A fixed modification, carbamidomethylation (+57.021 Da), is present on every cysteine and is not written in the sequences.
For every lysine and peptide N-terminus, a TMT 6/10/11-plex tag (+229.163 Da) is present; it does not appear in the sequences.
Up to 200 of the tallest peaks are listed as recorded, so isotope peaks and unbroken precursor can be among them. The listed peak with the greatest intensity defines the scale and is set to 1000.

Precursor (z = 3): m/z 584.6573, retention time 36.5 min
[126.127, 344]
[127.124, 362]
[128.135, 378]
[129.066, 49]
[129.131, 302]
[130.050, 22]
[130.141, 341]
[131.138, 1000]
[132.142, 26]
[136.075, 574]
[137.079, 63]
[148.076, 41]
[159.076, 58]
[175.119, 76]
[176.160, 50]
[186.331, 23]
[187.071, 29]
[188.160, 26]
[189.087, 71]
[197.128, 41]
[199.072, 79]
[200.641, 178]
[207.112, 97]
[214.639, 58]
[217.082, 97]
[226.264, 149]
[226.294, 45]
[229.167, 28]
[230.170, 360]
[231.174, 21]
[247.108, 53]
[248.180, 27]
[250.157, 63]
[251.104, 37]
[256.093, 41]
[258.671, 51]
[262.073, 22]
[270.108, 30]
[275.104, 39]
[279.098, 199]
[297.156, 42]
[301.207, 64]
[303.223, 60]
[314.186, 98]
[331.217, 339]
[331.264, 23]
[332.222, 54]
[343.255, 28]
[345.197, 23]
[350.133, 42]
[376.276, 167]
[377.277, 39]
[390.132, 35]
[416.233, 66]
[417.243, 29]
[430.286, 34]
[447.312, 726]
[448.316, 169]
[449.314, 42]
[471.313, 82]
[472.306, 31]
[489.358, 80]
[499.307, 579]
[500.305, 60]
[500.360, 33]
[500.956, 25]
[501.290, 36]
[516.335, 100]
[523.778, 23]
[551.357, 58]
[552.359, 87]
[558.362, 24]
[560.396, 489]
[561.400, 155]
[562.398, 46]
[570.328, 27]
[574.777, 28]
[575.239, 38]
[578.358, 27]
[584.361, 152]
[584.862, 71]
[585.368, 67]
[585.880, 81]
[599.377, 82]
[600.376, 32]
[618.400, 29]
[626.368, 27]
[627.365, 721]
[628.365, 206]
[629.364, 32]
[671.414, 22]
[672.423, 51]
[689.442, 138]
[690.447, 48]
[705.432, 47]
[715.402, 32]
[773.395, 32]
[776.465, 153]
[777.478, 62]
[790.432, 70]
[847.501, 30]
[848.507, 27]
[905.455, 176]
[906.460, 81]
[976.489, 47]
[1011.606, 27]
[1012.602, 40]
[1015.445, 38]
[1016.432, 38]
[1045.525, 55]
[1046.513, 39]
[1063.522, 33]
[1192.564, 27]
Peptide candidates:
1) TPAQYDASELKA [near certain]
Modifications: only the fixed ones; Formula: C72[13C]8H128N16[15N]2O25; Error: -0.4 ppm; Bond coverage: 9 of 11; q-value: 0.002; Measured neutral mass: 1750.950 Da; Residues whose order the peaks leave open: P2-A3, K11-A12
Marked peaks: 447.31 is y2; 560.40 is y3; 689.44 is y4; 776.47 is y5; 847.50 is y6; 331.22 is b1; 499.31 is b3; 627.37 is b4; 790.43 is b5; 905.46 is b6; 976.49 is b7; 1063.52 is b8; 1192.56 is b9; 430.29 is y2-17; 773.40 is b5-17; 303.22 is a1; 471.31 is a3; 159.08 is AS internal; 187.07 is DA internal; 189.09 is SE-28 internal; 199.07 is SE-18 internal; 217.08 is SE internal; 251.10 is YD-28 internal; 279.10 is YD internal; 297.16 is PAQ internal; 350.13 is YDA internal; 136.08 is imm. Y; 230.17 is tag ion; 126.13 is tag reporter; 127.12 is tag reporter; 128.14 is tag reporter; 129.13 is tag reporter; 130.14 is tag reporter; 131.14 is tag reporter; 132.14 is tag reporter iso1; 137.08 is imm. Y iso1; 231.17 is tag ion iso1; 332.22 is b1 iso1; 448.32 is y2 iso1; 561.40 is y3 iso1; 562.40 is y3 iso2; 628.37 is b4 iso1; 629.36 is b4 iso2; 690.45 is y4 iso1; 848.51 is y6 iso1; 906.46 is b6 iso1

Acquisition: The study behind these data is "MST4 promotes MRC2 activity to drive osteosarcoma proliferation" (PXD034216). The sample under study is from Homo sapiens. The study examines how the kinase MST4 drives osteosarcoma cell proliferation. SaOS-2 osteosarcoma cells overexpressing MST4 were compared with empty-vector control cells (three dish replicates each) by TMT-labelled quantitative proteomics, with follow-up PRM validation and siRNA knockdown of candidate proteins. Recorded for this sample: strain: SaOS-2; material: osteosarcoma cells; tmt mix: MST4 overexpression and empty vector control, three replicates each. Proteins were proteolysed with trypsin. Setup: Orbitrap Fusion, HCD.